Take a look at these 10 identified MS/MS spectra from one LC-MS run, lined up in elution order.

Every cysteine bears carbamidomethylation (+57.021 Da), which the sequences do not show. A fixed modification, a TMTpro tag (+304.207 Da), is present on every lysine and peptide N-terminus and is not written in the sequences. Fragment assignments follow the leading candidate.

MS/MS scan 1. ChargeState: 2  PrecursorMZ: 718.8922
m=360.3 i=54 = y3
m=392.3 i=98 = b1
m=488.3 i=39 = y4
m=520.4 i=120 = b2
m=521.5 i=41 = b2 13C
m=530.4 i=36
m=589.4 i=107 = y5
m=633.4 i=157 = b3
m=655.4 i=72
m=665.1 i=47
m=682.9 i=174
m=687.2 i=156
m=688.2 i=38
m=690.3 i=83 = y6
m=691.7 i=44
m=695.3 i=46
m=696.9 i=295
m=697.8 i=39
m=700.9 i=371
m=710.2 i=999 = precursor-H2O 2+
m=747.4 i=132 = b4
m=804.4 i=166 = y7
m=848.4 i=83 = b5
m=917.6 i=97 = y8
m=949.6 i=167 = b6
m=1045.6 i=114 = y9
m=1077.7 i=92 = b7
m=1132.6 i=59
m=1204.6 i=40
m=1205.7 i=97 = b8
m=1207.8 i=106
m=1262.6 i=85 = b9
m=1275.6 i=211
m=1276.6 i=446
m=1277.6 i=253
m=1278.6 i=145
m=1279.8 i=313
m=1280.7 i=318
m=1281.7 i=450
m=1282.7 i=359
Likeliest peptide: SQLNTTQQGR
Match probability: 99%
Calculated monoisotopic mass: 1435.7704 Da; Intensity explained: 40%; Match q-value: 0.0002; Measured neutral mass: 1435.770 Da

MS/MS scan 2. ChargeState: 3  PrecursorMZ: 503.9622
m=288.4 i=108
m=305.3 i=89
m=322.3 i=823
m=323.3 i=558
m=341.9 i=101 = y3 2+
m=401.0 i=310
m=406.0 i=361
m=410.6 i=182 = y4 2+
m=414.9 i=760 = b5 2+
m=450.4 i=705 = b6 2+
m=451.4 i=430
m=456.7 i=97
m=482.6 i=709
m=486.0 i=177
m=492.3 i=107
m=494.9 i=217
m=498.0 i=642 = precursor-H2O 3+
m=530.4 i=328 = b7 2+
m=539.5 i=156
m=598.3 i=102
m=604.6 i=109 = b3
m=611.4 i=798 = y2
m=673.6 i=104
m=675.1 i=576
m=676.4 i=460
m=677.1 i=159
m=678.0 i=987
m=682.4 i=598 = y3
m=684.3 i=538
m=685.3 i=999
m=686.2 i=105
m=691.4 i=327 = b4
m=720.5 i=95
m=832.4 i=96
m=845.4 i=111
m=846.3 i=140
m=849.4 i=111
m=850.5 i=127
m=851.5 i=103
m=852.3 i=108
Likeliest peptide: VSLSHACK
Match probability: 95%
Calculated monoisotopic mass: 1508.8630 Da; Intensity explained: 33%; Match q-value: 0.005; Measured neutral mass: 1508.865 Da

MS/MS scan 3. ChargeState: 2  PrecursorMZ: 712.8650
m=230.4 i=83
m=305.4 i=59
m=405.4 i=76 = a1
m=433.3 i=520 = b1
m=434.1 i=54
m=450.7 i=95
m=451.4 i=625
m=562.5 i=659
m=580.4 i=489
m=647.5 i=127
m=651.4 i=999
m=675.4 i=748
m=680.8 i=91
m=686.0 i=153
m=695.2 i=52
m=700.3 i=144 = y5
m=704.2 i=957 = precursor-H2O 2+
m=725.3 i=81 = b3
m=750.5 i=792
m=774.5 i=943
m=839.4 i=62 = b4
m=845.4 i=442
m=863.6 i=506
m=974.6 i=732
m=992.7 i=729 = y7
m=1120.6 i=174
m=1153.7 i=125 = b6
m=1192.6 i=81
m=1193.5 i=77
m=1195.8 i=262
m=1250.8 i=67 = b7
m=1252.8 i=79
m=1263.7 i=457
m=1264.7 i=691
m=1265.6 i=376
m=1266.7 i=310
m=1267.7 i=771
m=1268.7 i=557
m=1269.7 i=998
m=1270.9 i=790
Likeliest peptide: QYENWQPR
Match probability: 95%
Calculated monoisotopic mass: 1423.7169 Da; Intensity explained: 17%; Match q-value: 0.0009; Measured neutral mass: 1423.715 Da

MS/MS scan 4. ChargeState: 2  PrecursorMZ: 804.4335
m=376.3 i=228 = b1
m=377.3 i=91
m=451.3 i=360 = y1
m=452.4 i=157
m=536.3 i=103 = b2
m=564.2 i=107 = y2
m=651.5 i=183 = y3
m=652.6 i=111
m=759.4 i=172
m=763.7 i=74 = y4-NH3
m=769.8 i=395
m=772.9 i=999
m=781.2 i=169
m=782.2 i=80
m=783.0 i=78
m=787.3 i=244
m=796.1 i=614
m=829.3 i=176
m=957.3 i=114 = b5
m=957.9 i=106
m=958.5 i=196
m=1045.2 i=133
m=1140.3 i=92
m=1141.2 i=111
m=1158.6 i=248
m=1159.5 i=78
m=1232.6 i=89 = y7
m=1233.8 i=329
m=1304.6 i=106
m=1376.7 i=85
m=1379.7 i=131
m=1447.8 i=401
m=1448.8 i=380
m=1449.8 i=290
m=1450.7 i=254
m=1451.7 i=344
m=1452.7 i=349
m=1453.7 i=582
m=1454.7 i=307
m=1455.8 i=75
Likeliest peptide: ACYEESLK
Match probability: 98%
Calculated monoisotopic mass: 1606.8522 Da; Intensity explained: 14%; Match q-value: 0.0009; Measured neutral mass: 1606.852 Da

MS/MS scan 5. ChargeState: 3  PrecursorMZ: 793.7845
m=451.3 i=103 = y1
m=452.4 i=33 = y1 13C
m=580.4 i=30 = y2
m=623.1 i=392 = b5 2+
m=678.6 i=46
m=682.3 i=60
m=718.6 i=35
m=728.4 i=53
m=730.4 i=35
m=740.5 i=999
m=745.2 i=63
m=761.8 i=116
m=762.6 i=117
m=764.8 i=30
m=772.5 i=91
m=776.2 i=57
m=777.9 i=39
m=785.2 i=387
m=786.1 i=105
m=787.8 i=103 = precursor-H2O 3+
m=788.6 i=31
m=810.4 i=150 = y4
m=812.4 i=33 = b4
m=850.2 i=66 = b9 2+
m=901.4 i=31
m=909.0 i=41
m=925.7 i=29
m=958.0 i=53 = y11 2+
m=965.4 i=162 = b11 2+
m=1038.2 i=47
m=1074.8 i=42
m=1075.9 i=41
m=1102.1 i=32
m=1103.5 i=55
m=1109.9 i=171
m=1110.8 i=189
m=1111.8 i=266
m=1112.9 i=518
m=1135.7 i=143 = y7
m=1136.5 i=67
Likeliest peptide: CSLFKPLDETEK
Match probability: 99%
Calculated monoisotopic mass: 2378.3337 Da; Intensity explained: 25%; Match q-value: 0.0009; Measured neutral mass: 2378.332 Da

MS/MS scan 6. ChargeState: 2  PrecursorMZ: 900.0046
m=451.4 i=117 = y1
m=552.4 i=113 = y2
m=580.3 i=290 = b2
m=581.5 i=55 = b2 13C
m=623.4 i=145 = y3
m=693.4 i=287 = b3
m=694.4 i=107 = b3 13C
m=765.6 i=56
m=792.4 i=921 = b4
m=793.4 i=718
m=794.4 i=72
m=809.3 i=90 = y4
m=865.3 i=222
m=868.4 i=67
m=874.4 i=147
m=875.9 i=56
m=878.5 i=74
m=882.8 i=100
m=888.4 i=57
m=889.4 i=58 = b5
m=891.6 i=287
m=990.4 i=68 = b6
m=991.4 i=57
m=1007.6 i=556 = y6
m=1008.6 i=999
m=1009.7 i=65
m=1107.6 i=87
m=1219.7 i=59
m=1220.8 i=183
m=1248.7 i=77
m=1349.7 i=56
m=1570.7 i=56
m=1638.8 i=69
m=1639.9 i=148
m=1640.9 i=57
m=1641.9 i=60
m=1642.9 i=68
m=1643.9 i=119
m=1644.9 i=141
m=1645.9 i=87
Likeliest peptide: CDLVPTWATK
Match probability: 99%
Calculated monoisotopic mass: 1797.9944 Da; Intensity explained: 40%; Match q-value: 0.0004; Measured neutral mass: 1797.995 Da

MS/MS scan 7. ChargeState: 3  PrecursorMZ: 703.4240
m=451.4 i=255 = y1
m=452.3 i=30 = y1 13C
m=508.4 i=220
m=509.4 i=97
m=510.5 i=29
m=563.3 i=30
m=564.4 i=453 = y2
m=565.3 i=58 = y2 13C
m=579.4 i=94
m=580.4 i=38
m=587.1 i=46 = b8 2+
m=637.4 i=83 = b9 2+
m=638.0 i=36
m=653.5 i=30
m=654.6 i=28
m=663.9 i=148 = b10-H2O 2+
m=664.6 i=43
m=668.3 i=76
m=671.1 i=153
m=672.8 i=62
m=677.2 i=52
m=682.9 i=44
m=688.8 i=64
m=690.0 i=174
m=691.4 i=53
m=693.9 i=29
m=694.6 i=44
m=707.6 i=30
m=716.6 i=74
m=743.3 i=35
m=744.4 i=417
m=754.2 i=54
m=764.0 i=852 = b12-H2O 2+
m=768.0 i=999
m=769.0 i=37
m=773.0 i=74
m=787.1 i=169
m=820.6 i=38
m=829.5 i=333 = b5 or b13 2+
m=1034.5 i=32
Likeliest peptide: QLGIIDNNTASILK
Match probability: 90%
Calculated monoisotopic mass: 2107.2498 Da; Intensity explained: 40%; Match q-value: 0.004; Measured neutral mass: 2107.250 Da

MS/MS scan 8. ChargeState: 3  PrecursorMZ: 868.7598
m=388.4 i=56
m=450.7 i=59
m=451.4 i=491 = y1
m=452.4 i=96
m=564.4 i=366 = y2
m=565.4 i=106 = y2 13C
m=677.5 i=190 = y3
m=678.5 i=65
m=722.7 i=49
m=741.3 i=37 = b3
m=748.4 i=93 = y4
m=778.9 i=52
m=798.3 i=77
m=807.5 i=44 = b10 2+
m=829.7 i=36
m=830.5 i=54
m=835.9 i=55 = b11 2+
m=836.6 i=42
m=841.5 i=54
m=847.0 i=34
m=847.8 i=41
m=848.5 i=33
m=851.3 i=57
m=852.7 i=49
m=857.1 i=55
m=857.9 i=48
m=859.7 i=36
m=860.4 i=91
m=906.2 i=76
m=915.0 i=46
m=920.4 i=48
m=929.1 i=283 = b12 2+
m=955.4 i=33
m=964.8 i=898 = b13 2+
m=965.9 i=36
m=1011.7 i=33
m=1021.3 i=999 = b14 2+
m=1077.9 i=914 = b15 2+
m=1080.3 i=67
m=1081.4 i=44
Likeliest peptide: M[Oxidation]ECPEIDCEEGWALLK
Match probability: 90%
Calculated monoisotopic mass: 2603.2567 Da; Intensity explained: 75%; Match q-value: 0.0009; Measured neutral mass: 2603.258 Da

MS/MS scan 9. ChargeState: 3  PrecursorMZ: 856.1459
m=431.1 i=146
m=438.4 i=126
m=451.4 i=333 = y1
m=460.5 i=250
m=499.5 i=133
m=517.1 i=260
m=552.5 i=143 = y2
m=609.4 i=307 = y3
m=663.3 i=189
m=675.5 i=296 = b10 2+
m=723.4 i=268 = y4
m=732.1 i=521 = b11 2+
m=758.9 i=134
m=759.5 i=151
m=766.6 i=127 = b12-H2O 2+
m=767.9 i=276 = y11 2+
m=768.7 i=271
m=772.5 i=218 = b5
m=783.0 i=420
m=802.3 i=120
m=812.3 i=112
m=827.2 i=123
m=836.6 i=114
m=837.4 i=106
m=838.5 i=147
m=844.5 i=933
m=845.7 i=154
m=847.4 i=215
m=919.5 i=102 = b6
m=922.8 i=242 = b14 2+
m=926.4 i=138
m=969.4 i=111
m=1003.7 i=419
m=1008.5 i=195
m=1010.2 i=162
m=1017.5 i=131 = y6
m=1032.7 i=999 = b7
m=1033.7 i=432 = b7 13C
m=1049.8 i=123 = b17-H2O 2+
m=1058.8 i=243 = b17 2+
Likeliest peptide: SPGIIFIPGYLSYMNGTK
Match probability: 90%
Calculated monoisotopic mass: 2565.4162 Da; Intensity explained: 48%; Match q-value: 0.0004; Measured neutral mass: 2565.416 Da

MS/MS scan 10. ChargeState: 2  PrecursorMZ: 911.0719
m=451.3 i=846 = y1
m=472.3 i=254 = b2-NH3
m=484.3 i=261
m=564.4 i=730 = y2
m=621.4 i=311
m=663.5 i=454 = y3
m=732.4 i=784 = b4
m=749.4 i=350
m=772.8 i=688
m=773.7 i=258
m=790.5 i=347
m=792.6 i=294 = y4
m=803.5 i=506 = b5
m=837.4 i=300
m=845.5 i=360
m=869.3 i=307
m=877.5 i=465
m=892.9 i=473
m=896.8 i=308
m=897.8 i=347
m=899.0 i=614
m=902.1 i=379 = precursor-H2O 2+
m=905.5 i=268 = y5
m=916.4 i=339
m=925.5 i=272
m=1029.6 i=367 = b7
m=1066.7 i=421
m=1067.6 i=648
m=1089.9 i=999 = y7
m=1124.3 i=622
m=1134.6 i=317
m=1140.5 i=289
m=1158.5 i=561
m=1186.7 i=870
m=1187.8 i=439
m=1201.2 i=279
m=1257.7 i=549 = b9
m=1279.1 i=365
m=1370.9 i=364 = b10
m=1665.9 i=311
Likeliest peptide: AIQDAILEVLK
Match probability: 99%
Calculated monoisotopic mass: 1820.1268 Da; Intensity explained: 38%; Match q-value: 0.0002; Measured neutral mass: 1820.129 Da

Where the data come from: Source species: Homo sapiens. Experimental condition: material: cultured cells; health: pancreatic ductal adenocarcinoma (KRAS mutant); extract: total peptides (global proteome); multiplexed conditions: SCH772984 1 uM vs vehicle (DMSO), 1 h and 24 h; fraction: 16. The proteins underwent trypsin digestion. Mass spectrometer Orbitrap Fusion Lumos, fragmentation CID. Fragment m/z values are accurate only to about 0.5.